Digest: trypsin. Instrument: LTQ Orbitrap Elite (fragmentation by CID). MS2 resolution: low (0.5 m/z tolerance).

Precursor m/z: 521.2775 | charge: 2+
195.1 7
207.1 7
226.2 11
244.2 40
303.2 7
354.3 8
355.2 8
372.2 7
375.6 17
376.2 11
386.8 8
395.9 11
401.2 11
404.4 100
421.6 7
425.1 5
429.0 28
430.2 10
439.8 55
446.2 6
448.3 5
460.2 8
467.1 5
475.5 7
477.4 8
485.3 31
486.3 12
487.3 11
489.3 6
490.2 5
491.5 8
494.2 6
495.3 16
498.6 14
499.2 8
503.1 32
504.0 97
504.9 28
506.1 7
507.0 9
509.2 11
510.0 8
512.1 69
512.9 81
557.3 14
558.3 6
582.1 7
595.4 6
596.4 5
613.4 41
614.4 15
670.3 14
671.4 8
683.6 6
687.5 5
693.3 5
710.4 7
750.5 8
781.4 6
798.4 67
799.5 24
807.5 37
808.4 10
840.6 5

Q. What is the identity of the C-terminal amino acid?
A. Lysine, symbol K.

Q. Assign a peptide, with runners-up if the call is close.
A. YAGHQIQPK
Conf.: secure

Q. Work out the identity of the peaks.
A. [(207.1, "a2"), (226.2, "y2-H2O"), (244.2, "y2"), (354.3, "y3-H2O"), (355.2, "y3-NH3"), (372.2, "y3"), (375.6, "y6^2"), (401.2, "a4"), (404.4, "y7^2"), (439.8, "y8^2"), (485.3, "y4"), (486.3, "y4 M+1"), (512.1, "p-H2O^2"), (557.3, "b5"), (558.3, "b5 M+1"), (613.4, "y5"), (614.4, "y5 M+1"), (670.3, "b6"), (671.4, "b6 M+1"), (750.5, "y6"), (781.4, "b7-NH3"), (798.4, "b7"), (799.5, "b7 M+1"), (807.5, "y7"), (808.4, "y7 M+1")]